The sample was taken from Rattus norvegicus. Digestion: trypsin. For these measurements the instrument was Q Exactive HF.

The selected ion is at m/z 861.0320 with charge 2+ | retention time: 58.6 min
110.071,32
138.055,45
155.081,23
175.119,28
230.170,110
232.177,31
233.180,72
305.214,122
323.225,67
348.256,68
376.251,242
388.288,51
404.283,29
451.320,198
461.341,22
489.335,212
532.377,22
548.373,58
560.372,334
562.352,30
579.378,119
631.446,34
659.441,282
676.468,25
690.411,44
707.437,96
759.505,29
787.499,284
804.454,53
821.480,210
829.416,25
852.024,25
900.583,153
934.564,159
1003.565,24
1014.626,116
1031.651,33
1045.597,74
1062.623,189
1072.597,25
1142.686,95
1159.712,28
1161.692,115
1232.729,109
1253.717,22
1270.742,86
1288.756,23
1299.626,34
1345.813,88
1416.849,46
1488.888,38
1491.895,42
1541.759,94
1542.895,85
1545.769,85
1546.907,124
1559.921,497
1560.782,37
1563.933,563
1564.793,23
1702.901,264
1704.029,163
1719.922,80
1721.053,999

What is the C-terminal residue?
That is lysine (K).

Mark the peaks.
305.214 [tag ion]; 348.256 [a1]; 376.251 [b1]; 451.320 [y1]; 461.341 [a2]; 489.335 [b2]; 532.377 [a3]; 560.372 [b3]; 562.352 [y2-NH3]; 579.378 [y2]; 631.446 [a4]; 659.441 [b4]; 690.411 [y3-NH3]; 707.437 [y3]; 759.505 [a5]; 787.499 [b5]; 804.454 [y4-NH3]; 821.480 [y4]; 852.024 [parent-H2O++]; 900.583 [b6]; 934.564 [y5]; 1014.626 [b7]; 1045.597 [y6-NH3]; 1062.623 [y6]; 1142.686 [b8]; 1161.692 [y7]; 1232.729 [y8]; 1253.717 [b9-NH3]; 1270.742 [b9]; 1345.813 [y9]; 1721.053 [parent]

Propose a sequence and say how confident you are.
(tmtpro)-ALAVQLNQQK(tmtpro), probability 0.99

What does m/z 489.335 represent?
It is b2 at m/z 489.335: the first 2 residues (AL), charge 1+.